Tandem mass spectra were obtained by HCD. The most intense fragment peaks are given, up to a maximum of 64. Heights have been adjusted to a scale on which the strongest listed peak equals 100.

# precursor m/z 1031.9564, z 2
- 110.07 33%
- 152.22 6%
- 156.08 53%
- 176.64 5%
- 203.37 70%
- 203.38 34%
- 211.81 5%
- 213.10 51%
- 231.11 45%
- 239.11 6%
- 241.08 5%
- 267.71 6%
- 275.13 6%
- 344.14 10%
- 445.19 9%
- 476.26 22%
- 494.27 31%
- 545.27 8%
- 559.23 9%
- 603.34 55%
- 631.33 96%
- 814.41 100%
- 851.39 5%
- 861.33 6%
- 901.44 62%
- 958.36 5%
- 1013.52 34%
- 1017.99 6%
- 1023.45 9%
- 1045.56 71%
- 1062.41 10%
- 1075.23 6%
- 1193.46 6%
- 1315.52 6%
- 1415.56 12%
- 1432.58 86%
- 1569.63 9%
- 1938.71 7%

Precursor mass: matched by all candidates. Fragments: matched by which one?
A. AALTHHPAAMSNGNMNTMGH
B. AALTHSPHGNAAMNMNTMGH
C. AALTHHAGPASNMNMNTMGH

AALTHHPAAMSNGNMNTMGH (A). Ion matches (b and y): 12 for A, 7 for B and 9 for C.

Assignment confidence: 99%
Fragment annotation: 631.33: b6; 1432.58: y14; 603.34: a6; 156.08: y1; 213.10: y2; 110.07: H immonium; 494.27: b5; 476.26: b5-H2O; 1415.56: y14-NH3; 1062.41: y10; 344.14: y3; 1023.45: precursor-NH3^2; 559.23: y5; 1569.63: y15; 445.19: y4; 239.11: int TH; 1193.46: y11; 275.13: int HH; 861.33: y8; 851.39: b17-H2O^2; 958.36: y9-NH3